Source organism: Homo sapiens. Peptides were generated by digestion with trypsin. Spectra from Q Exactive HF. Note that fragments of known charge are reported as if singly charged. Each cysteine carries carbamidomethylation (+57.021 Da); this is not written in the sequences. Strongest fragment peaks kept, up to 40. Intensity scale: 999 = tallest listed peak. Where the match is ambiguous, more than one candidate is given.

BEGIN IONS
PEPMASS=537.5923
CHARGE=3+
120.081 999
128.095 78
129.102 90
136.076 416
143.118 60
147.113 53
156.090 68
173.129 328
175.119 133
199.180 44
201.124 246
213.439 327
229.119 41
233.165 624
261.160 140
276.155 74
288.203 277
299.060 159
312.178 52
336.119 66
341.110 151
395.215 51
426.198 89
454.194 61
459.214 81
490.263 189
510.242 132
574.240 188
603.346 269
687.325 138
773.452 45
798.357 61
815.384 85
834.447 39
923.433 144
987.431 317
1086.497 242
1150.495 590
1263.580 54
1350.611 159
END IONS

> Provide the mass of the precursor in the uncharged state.
Neutral mass: 1609.755 Da; formula: (m/z − 1.00728) × 3.

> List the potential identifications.
  FLSLYGDQIDM(ox)HR: firm, 99%

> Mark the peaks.
120.081 -> F immonium; 233.165 -> a2+; 1150.495 -> y9+; 136.076 -> Y immonium; 173.129 -> internal LS-CO; 987.431 -> y8+; 201.124 -> internal LS; 1086.497 -> y9-CH4SO+; 574.240 -> y4+; 1350.611 -> y11+; 923.433 -> y8-CH4SO+; 261.160 -> b2+; 687.325 -> y5+; 175.119 -> y1+; 510.242 -> y4-CH4SO+; 815.384 -> y6+; 459.214 -> y3+; 336.119 -> internal YGD; 798.357 -> y6-NH3+; 1263.580 -> y10+; 312.178 -> y2+; 395.215 -> y3-CH4SO+; 229.119 -> internal ID